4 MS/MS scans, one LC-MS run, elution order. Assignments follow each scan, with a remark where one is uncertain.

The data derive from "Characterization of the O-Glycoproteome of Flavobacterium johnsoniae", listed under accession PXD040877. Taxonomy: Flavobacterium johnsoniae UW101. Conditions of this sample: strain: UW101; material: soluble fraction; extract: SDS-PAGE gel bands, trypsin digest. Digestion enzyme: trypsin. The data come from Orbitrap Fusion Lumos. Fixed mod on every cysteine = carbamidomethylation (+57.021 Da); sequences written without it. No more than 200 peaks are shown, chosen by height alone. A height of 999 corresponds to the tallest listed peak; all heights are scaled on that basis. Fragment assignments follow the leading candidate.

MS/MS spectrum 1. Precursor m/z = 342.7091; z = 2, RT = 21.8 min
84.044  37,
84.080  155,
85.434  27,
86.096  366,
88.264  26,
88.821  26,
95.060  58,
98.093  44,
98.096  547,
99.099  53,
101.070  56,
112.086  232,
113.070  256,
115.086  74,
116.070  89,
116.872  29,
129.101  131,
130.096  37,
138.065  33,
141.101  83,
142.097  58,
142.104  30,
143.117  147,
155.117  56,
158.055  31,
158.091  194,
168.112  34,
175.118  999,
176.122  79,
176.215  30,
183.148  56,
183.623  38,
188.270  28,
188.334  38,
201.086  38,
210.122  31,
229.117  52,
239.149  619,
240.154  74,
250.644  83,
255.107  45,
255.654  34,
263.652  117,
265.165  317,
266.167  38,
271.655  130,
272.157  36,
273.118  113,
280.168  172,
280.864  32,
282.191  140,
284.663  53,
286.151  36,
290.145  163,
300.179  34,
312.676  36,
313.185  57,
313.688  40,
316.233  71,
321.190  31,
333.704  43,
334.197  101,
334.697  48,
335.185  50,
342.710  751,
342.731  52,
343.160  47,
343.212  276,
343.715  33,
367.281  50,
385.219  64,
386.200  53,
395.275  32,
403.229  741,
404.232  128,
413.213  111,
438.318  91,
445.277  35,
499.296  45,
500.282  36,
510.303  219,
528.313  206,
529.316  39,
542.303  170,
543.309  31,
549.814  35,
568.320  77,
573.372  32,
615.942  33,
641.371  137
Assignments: none made
Proposed peptides: unknown

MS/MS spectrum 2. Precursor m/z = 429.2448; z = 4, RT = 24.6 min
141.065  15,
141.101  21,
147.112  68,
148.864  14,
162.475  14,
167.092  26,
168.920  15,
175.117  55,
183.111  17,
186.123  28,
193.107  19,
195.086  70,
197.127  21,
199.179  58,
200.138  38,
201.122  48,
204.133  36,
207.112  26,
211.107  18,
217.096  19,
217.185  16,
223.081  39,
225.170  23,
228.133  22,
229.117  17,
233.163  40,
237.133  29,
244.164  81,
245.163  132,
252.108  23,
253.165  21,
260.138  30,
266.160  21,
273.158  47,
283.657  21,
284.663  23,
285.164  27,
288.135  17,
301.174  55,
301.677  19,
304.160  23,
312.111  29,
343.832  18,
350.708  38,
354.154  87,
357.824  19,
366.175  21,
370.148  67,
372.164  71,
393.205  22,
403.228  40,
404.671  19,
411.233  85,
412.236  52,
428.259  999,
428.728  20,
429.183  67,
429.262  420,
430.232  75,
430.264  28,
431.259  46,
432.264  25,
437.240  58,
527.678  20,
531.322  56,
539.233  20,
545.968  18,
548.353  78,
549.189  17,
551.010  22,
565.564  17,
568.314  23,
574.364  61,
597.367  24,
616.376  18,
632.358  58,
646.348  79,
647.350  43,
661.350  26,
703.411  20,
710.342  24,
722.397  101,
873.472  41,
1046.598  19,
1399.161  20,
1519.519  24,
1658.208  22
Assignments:
175.117  y1+
237.133  b2+
304.160  y2+
403.228  y3+
437.240  y7++
531.322  y4+
646.348  y5+
647.350  y5+ iso1
873.472  y7+
Proposed peptides:
- VHKSYIINIDKVER | 90%
Modified residues: none
Precursor error: -4.2 ppm
Matched intensity: 9%

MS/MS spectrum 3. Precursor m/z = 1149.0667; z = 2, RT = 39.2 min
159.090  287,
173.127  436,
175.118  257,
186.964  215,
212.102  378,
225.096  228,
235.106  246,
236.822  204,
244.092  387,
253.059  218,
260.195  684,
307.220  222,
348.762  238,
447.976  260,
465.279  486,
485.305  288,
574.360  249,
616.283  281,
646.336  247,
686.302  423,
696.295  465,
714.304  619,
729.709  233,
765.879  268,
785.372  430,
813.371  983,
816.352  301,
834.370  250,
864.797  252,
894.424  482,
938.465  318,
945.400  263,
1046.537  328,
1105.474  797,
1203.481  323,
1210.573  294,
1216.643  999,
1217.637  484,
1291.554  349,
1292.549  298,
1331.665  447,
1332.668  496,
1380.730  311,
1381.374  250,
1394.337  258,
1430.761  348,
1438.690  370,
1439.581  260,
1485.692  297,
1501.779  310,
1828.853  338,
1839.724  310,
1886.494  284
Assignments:
175.118  y1+
244.092  b2+
646.336  y5+
938.465  b17-NH3++
1046.537  y9+
1216.643  y11+
1217.637  y11+ iso1
1331.665  y12+
1332.668  y12+ iso1
1430.761  y13+
1501.779  y14+
Proposed peptides:
- DQNKFYAVDGIGTIEQITER | 90%
Modified residues: none
Precursor error: -6.4 ppm
Matched intensity: 24%

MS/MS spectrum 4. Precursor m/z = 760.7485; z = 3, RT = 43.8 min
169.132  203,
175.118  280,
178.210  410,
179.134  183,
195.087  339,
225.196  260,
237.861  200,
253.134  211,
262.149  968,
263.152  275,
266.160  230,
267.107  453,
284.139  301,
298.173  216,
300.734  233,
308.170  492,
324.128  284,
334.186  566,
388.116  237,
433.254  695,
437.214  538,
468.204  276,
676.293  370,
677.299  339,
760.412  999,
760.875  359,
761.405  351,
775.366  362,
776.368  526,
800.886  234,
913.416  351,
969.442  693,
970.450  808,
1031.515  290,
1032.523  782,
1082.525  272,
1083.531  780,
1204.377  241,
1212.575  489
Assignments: none made
Proposed peptides: no peptide assigned